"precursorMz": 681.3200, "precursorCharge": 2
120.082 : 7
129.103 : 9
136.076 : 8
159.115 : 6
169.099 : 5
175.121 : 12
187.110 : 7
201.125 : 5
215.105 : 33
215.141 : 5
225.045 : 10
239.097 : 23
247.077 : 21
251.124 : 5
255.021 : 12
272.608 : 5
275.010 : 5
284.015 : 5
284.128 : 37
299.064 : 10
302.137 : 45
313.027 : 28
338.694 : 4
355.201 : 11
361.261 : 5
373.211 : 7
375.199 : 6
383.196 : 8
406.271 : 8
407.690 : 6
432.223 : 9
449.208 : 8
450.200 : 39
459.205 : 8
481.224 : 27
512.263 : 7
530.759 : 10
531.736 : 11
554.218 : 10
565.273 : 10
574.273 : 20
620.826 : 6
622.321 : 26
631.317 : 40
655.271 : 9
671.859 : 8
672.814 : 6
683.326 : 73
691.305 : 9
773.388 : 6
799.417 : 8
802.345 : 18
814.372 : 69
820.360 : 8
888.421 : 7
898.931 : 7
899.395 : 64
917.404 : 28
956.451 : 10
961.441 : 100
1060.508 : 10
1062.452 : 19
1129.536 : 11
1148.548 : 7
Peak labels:
y1 +R	175.121
y3 +AE	375.199
y4 +H	512.263
y6 +GN	683.326
y7 +M	814.372
y7(2+)	407.690
y8 +F	961.441
y8(2+)	481.224
y9 +V	1060.508
y9(2+)	530.759
y10(2+) +S	574.273
b2 +VD	215.105
b3 +S	302.137
y10-18	1129.536
y10-18(2+)	565.273
b3-18	284.128
b4-18	383.196
a2	187.110
precursor-17(2+)	672.814
internal DSVF	449.208
imm. F	120.082
Peptide call: VDSVFMGNHAER
Certainty: very strong, 99%
Not ruled out: none
Modified residues: none | Formula: C57H88N18O19S | Calculated monoisotopic mass: 1360.6194 Da | Error: +4.4 ppm | Explained intensity: 48% | From protein: Protein-glutamine gamma-glutamyltransferase E (TGM3, Q08188) | Location: 141-152 | Protein's organism: Homo sapiens | Observed mass: 1360.625 Da

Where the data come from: Sample source (organism): Homo sapiens. The fragments were produced by HCD.